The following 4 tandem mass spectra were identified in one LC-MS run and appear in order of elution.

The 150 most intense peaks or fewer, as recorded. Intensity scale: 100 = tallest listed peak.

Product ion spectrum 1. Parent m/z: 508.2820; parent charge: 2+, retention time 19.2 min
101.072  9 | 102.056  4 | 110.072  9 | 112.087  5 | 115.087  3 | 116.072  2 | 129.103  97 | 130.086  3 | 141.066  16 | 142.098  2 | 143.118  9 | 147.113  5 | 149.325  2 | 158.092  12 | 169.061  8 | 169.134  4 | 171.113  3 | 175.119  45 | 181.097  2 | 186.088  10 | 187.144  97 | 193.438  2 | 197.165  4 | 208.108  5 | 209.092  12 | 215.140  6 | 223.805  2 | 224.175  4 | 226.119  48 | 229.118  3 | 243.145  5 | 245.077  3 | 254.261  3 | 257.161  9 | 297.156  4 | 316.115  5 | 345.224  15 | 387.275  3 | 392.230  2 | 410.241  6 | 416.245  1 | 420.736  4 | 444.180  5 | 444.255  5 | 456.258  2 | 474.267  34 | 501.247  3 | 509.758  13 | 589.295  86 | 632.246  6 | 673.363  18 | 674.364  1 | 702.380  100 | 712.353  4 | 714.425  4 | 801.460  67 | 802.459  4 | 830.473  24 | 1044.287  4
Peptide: ANKLDEAVR
Conf.: firm
Chemical formula: C42H74N14O15
Theoretical neutral mass: 1014.5458 Da
Explained intensity: 45%
From protein: Ion-translocating oxidoreductase complex subunit C (rnfC, A0AA87NSQ2)
Fragment annotation: 102.06 E immonium; 112.09 R-NH3 immonium; 143.12 internal AV-CO; 158.09 a2; 169.06 b2-NH3; 171.11 internal AV; 175.12 y1; 186.09 b2; 229.12 internal LD; 243.15 internal NK; 245.08 internal DE; 257.16 y2-NH3; 297.16 b3-NH3; 316.12 internal DEA; 345.22 y3; 410.24 b4-NH3; 456.26 y4-H2O; 474.27 y4; 589.30 y5; 702.38 y6; 830.47 y7

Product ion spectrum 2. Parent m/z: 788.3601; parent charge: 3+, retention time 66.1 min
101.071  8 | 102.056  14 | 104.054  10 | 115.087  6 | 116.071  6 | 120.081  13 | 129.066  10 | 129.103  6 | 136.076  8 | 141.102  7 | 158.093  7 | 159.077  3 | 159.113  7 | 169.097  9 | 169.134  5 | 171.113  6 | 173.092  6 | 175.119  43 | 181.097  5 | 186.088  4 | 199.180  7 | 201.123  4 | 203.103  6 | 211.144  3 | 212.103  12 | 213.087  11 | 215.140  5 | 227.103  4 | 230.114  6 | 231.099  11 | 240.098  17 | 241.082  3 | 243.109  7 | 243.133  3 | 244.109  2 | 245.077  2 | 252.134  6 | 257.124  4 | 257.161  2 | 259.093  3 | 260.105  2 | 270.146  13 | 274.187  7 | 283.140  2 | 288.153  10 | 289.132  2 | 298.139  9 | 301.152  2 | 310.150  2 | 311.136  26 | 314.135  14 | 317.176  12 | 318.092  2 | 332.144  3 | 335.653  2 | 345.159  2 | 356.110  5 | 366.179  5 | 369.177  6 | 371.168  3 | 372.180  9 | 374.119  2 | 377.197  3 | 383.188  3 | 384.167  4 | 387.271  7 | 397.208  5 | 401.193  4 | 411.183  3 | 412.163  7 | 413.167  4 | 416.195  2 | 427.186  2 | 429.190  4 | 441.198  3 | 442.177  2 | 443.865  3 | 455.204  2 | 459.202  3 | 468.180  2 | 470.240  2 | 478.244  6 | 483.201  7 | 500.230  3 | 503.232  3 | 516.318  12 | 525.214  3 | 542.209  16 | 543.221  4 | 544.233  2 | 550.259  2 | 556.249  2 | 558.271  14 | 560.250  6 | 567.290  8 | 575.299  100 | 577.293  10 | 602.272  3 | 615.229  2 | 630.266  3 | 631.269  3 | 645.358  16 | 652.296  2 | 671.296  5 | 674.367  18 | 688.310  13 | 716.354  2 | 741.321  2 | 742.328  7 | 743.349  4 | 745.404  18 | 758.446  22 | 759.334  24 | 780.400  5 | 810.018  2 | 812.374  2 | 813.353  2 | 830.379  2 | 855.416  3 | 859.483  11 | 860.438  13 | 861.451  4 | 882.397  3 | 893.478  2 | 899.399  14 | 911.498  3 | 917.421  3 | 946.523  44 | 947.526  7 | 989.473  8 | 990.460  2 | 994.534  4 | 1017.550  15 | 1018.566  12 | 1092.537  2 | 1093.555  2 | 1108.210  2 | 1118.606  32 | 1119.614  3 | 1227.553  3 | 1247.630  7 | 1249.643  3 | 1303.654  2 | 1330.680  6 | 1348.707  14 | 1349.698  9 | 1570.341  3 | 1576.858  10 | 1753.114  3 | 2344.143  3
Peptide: ANGWAFISDDPAEEDAVPTAMR
Conf.: firm
Chemical formula: C102H151N27O36S
Theoretical neutral mass: 2362.0536 Da
Explained intensity: 35%
From protein: V-type ATP synthase subunit I (HMPREF9195_00226, A0AA87TFG3)
Fragment annotation: 102.06 E immonium; 104.05 M immonium; 120.08 F immonium; 158.09 a2; 175.12 y1; 186.09 b2; 243.11 b3; 244.11 b3 13C; 252.13 internal PTA-H2O; 270.15 internal PTA; 288.15 y5++; 289.13 y2-NH3; 298.14 internal PAE; 318.09 internal SDD; 356.11 internal EED-H2O; 374.12 internal EED; 377.20 y3; 401.19 a4; 411.18 b4-H2O; 412.16 b4-NH3; 413.17 internal DPAE; 427.19 internal PAEE; 429.19 b4; 478.24 y4; 483.20 b5-NH3; 500.23 b5; 542.21 internal PAEED; 558.27 y5-NH3; 575.30 y5; 630.27 b6-NH3; 674.37 y6; 743.35 b7-NH3; 745.40 y7; 830.38 b8-NH3; 860.44 y8; 989.47 y9; 1227.55 b12-H2O
Probable co-eluting peptide: QQAMTQAASVTETASTIEEIVR [z=3] - 257.12 b2; 274.19 y2; 387.27 y3; 459.20 b4; 516.32 y4; 560.25 b5; 645.36 y5; 688.31 b6; 758.45 y6; 917.42 b9; 946.52 y8; 1118.61 y10; 1348.71 y12

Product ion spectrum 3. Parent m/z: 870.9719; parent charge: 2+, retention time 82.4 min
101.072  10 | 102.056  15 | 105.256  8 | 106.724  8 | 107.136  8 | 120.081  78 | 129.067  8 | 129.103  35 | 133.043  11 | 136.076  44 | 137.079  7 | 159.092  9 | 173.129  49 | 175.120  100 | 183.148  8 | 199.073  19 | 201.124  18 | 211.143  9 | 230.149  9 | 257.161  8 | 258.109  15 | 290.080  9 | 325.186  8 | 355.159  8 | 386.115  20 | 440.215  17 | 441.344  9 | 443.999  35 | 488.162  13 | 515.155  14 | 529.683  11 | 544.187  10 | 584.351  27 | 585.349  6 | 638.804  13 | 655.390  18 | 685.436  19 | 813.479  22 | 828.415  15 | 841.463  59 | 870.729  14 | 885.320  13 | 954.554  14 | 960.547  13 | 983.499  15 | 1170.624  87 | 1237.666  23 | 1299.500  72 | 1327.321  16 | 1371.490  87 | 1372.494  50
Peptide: SIAGEISEIWAPLAQR
Conf.: good
Chemical formula: C78H125N21O24
Theoretical neutral mass: 1739.9206 Da
Explained intensity: 36%
From protein: RelA/SpoT family protein (HMPREF9195_01910, A0AA87NL38)
Fragment annotation: 101.07 Q immonium; 102.06 E immonium; 159.09 W immonium; 173.13 a2; 175.12 y1; 201.12 b2; 258.11 internal AGE; 440.22 b5-H2O; 584.35 y5; 655.39 y6; 841.46 y7; 954.55 y8; 1170.62 y10

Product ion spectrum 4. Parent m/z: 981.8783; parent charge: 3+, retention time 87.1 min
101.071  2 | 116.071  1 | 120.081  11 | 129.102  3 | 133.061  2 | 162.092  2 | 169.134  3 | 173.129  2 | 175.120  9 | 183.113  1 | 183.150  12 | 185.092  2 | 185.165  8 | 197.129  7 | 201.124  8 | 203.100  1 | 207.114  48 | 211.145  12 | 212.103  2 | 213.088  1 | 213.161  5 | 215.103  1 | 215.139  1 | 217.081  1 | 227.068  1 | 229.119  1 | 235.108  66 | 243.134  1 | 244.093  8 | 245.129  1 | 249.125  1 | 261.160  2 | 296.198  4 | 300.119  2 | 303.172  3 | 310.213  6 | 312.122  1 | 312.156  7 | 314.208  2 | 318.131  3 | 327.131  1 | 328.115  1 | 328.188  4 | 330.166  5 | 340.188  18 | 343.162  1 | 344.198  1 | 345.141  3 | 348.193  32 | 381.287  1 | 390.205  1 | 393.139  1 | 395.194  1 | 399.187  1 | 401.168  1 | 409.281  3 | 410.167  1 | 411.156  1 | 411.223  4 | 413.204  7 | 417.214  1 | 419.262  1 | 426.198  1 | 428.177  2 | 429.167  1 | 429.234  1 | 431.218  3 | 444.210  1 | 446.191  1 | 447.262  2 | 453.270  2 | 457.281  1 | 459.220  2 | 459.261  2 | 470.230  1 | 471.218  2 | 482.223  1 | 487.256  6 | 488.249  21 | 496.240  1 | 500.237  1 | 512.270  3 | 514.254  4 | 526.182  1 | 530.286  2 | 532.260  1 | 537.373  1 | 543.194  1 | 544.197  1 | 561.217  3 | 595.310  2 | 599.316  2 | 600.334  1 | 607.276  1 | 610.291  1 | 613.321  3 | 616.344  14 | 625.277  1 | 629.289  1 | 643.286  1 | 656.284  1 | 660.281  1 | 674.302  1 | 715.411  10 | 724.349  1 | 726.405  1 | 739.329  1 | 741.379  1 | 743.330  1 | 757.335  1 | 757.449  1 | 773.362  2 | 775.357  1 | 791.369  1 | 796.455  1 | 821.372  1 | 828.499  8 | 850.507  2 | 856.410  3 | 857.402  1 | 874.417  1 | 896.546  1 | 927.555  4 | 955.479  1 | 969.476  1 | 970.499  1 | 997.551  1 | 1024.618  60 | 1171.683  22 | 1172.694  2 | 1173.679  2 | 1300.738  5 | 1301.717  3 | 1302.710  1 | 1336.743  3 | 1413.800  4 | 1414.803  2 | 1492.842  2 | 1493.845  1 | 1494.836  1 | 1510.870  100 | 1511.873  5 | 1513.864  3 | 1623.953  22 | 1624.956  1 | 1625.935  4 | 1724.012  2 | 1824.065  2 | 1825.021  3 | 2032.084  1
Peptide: SFLVDQTTDLTVLPLEFPVLVKPTDR
Conf.: firm
Chemical formula: C136H219N31O41
Theoretical neutral mass: 2942.6005 Da
Explained intensity: 81%
From protein: ATP-grasp domain-containing protein (HMPREF9195_00278, A0AA87NN07)
Fragment annotation: 101.07 Q immonium; 120.08 F immonium; 169.13 internal PV-CO; 173.13 internal TV-CO; 175.12 y1; 183.11 internal TV-H2O; 183.15 internal LP-CO; 185.17 internal LV-CO; 197.13 internal PV; 201.12 internal TV; 207.11 a2; 211.15 internal LP; 213.16 internal LV; 215.10 internal VD; 215.14 internal LT; 217.08 internal TD; 229.12 internal DL; 235.11 b2; 243.13 internal LE; 244.09 internal DQ; 245.13 internal FP; 261.16 internal FL; 296.20 internal LTV-H2O; 300.12 internal TTD-H2O; 310.21 internal VLP; 312.16 internal TDL-H2O; 314.21 internal LTV; 318.13 internal TTD; 327.13 internal DQT-H2O; 328.19 internal LVD; 330.17 internal TDL; 340.19 internal PLE; 343.16 internal VDQ; 344.20 internal FPV; 345.14 internal DQT; 348.19 b3; 390.21 internal LEF; 409.28 internal PVLV; 429.23 internal DLTV; 431.22 internal TTDL; 444.21 internal VDQT; 446.19 internal DQTT; 447.26 b4; 453.27 internal LPLE; 457.28 internal FPVL; 471.22 y4-NH3; 487.26 internal PLEF; 488.25 y4; 599.32 y5-NH3; 616.34 y5; 715.41 y6; 828.50 y7; 1024.62 y9; 1171.68 y10; 1172.69 y10 13C; 1300.74 y11; 1510.87 y13; 1511.87 y13 13C; 1623.95 y14; 1624.96 y14 13C; 1824.07 y16

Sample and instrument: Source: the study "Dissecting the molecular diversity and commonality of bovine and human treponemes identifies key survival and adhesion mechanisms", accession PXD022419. Conditions of this sample: material: cell pellet. Proteins were digested with trypsin. Tandem mass spectra were obtained on Q Exactive.